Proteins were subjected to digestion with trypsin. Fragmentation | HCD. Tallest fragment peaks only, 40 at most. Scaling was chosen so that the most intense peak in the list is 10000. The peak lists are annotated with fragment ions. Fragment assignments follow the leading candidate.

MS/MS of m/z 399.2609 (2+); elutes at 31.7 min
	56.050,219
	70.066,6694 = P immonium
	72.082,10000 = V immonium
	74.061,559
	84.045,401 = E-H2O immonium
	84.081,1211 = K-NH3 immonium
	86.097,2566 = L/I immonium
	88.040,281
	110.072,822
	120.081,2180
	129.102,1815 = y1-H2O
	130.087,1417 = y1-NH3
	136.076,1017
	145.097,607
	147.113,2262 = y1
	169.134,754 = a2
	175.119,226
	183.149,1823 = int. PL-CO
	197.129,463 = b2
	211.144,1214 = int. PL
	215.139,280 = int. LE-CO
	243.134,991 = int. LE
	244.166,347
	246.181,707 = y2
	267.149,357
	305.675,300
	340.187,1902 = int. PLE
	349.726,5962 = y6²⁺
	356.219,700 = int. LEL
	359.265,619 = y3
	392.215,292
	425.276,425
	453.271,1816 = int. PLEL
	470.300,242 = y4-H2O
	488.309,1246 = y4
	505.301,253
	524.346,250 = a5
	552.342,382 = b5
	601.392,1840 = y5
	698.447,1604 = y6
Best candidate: VPLELVK
Certainty: strong, 90%
Not ruled out: VPIELVK - very weak, 5%
These differ only by I and L, which have the same mass.
Chemical formula: C38H68N8O10 | Calculated monoisotopic mass: 796.5058 Da | Error: +1.8 ppm | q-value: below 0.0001 | Stretches of unproven order: none